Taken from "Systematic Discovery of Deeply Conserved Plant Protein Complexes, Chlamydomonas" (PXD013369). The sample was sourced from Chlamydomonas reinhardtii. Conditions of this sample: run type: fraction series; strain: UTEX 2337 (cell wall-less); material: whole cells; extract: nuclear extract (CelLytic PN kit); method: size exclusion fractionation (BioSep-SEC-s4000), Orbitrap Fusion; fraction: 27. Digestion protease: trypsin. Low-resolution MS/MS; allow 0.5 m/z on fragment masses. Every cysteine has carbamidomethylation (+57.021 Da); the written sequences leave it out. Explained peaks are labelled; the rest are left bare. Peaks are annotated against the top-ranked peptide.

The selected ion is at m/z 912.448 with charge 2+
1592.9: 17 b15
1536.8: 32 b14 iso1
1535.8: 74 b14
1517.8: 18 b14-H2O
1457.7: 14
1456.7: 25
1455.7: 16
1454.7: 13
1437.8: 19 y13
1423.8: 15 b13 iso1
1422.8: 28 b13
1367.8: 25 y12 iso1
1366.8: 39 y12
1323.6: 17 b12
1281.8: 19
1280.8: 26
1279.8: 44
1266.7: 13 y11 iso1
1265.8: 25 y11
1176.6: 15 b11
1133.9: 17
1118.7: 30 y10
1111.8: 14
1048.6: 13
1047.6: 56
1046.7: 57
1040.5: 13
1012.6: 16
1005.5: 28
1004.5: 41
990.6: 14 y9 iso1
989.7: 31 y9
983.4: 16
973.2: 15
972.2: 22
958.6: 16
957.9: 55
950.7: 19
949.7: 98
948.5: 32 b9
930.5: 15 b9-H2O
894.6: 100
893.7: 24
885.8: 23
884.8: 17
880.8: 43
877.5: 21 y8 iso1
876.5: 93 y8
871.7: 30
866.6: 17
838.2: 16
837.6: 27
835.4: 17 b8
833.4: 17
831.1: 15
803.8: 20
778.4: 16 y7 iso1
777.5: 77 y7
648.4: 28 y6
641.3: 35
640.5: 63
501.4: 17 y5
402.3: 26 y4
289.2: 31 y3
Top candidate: VTDAATM(ox)EIVEM(ox)VLGGR
Certainty: confident
PTMs: oxidation on M7 and oxidation on M12
Monoisotopic mass: 1822.8805 Da
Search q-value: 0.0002
Source protein: acetylglutamate kinase (CHLRE_01g015000v5, A8HPI1)
Position in protein: 143-159
Measured neutral mass: 1822.881 Da
Order not fixed by the main ion series: V1-A4, G16-R17